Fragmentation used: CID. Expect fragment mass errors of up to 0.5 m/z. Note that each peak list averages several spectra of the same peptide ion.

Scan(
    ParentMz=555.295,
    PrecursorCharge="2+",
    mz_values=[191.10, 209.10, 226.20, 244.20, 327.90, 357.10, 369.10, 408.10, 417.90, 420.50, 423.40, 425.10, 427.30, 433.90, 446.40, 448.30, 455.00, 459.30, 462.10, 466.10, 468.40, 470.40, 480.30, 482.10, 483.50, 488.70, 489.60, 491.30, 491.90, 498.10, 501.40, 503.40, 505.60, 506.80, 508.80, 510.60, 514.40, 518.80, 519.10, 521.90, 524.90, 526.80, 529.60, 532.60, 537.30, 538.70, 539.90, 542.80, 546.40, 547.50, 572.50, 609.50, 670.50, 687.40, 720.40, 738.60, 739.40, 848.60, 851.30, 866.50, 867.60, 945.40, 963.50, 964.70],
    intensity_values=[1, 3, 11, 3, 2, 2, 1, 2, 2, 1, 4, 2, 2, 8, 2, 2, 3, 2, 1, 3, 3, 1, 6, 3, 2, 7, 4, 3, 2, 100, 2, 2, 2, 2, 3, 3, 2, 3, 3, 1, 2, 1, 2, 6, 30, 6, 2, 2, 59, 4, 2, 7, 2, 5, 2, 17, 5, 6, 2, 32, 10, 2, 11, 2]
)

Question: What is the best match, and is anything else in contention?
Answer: DKKEGEYIK (prob. 0.99)

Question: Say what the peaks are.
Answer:
226.20,b2-H2O
244.20,b2
423.40,y3
433.90,y7 2+
498.10,y8 2+
501.40,b4
546.40,precursor-H2O 2+
609.50,y5
687.40,b6
738.60,y6
739.40,y6 iso1
848.60,y7-H2O
866.50,y7
867.60,y7 iso1
963.50,b8